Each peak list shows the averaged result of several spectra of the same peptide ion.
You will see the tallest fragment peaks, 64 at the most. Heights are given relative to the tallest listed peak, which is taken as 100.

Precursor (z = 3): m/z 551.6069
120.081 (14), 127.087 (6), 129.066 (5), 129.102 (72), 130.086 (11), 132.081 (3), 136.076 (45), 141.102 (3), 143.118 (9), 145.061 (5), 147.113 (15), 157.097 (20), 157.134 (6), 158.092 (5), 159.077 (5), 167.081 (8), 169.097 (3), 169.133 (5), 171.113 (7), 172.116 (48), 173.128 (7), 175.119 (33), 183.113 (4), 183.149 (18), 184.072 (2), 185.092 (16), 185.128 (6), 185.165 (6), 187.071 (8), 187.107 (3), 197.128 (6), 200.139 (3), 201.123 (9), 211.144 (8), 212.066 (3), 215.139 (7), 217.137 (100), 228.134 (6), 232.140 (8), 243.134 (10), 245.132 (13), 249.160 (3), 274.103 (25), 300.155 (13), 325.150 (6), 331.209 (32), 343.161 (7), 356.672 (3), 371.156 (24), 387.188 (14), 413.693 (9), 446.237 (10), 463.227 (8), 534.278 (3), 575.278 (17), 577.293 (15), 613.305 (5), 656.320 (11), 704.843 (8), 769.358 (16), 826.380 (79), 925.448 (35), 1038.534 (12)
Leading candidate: MLPSGELVGGHEDVGR - 99%
Formula: C69H113N21O24S; Monoisotopic mass: 1651.7988 Da; From protein: Sulfur carrier protein FdhD (fdhD, P32177)
Assignments:
- int. VG-CO, 129.102
- int. SG, 145.061
- int. VG, 157.097
- y1-NH3, 158.092
- int. GE-CO, 159.077
- int. PS-H2O, 167.081
- y1, 175.119
- int. LP-CO, 183.149
- int. PS, 185.092
- int. GE, 187.071
- int. LP, 211.144
- int. EL-CO, 215.139
- a2, 217.137
- y2, 232.140
- int. EL, 243.134
- b2, 245.132
- int. SGE, 274.103
- int. GEL, 300.155
- y3, 331.209
- y6++, 356.672
- int. PSGE, 371.156
- int. SGEL, 387.188
- y8++, 413.693
- y4, 446.237
- y9++, 463.227
- y5, 575.278
- y13++, 656.320
- y14++, 704.843
- y7, 769.358
- y8, 826.380
- y9, 925.448
- y10, 1038.534

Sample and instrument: The specimen is from Escherichia coli. The data were collected using HCD fragmentation.